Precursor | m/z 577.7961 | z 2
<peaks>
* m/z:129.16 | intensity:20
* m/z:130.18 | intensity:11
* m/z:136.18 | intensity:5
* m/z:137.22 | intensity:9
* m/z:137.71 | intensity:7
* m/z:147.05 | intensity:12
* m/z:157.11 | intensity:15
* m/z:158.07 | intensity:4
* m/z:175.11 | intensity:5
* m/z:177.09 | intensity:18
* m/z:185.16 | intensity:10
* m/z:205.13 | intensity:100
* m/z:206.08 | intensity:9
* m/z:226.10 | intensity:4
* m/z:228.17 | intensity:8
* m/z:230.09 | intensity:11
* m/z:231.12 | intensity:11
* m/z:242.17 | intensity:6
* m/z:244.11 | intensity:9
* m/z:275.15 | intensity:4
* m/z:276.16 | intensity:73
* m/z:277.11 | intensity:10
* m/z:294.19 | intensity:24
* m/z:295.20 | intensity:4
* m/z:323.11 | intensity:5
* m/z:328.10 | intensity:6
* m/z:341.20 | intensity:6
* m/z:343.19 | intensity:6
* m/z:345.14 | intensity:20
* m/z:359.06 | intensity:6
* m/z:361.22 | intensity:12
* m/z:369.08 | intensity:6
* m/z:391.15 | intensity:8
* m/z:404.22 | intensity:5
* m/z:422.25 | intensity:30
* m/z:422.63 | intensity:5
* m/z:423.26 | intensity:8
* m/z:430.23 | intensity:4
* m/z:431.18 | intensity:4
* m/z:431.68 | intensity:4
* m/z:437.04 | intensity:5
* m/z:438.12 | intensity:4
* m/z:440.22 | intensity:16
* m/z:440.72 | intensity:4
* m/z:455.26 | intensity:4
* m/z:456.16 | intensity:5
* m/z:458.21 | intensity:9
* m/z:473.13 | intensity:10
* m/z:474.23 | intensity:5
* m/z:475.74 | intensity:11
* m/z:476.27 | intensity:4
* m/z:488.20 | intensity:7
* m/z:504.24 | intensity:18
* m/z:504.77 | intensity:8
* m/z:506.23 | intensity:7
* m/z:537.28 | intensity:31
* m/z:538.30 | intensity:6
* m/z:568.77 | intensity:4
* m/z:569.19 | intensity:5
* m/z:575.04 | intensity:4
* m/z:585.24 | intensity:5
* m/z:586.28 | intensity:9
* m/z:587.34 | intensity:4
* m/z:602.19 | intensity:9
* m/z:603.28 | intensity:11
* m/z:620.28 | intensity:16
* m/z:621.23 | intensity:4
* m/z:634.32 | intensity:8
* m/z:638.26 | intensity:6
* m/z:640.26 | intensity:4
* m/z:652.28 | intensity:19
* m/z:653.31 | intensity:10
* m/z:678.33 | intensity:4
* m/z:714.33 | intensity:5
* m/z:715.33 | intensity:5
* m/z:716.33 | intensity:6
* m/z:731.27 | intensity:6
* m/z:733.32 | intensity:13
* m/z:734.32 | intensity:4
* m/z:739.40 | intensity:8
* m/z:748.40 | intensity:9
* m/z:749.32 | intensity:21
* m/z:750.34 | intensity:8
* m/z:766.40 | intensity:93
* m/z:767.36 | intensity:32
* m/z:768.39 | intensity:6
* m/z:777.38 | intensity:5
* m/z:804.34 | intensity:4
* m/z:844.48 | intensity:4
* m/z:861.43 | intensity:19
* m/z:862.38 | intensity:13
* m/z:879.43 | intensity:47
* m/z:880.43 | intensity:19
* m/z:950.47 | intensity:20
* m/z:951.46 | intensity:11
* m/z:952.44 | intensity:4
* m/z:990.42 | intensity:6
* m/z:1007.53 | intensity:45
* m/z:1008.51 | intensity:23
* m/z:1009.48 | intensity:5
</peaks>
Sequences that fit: {"FGALNDDKFK": 0.99}
Formula: C53H79N13O16; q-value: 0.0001; From protein: ATP-binding region, ATPase-like (Tery_4127, Q10X89); Residues: 366-375; Taxon: Trichodesmium erythraeum; Measured neutral mass: 1153.578 Da; Order not shown by the fragments: none
Ions assigned:
mz,ion
147.05,y1
294.19,y2
422.25,y3
537.28,y4
652.28,y5
766.40,y6
879.43,y7
440.22,y7²⁺
950.47,y8
475.74,y8²⁺
1007.53,y9
504.24,y9²⁺
205.13,b2
276.16,b3
733.32,b7
861.43,b8
129.16,y1-H2O
634.32,y5-H2O
748.40,y6-H2O
749.32,y6-NH3
715.33,b7-H2O
716.33,b7-NH3
844.48,b8-NH3
177.09,a2
361.22,a4
538.30,y4 isotope
653.31,y5 isotope
734.32,b7 isotope
750.34,y6-NH3 isotope
767.36,y6 isotope
862.38,b8 isotope
880.43,y7 isotope
951.46,y8 isotope

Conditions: The sample originates from Trichodesmium erythraeum IMS101. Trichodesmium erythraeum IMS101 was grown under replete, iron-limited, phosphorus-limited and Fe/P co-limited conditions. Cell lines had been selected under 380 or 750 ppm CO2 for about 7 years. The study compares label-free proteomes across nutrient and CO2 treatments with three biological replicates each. Proteins were subjected to digestion with trypsin. Acquired on Orbitrap Fusion. Fragment m/z values are accurate only to about 0.5.